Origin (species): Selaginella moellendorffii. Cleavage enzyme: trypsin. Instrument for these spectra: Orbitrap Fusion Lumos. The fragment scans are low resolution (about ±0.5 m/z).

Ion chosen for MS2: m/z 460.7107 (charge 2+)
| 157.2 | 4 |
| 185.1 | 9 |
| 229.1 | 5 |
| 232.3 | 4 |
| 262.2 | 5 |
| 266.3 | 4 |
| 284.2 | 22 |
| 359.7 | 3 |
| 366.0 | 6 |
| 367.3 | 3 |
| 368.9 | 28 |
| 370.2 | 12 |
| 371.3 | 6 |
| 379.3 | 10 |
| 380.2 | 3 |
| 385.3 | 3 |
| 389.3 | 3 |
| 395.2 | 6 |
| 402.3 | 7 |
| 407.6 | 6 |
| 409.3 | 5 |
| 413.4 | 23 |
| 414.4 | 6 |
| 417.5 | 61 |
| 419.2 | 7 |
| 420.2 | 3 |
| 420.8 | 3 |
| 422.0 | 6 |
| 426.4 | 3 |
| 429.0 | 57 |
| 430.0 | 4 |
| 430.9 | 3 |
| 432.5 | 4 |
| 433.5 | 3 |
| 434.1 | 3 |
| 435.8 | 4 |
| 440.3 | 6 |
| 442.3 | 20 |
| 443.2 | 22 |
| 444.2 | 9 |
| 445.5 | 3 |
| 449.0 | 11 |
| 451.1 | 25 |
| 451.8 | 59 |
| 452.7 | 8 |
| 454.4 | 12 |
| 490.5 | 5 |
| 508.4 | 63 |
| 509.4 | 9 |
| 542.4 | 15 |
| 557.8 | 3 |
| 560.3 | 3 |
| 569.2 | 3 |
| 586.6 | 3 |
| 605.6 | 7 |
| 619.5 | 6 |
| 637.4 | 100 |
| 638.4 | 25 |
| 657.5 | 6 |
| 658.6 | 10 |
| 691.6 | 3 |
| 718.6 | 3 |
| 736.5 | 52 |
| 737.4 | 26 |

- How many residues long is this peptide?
  Number of residues: 8.

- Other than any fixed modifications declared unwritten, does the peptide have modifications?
  Affirmative: oxidation on M6.

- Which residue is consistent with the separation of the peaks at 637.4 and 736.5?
  Delta = 99.1; match: valine (V) (residue mass 99.1).

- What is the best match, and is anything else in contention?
  SPVEEM(ox)GR (prob. 99%)

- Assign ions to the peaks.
  637.4 [y5], 508.4 [y4], 417.5 [y7++], 451.8 [precursor-H2O++], 736.5 [y6], 368.9 [y6++], 737.4 [y6 13C], 638.4 [y5 13C], 413.4 [b4], 284.2 [b3], 542.4 [b5], 379.3 [y3], 185.1 [b2], 509.4 [y4 13C], 414.4 [b4 13C], 266.3 [b3-H2O], 232.3 [y2], 385.3 [a4], 380.2 [y3 13C]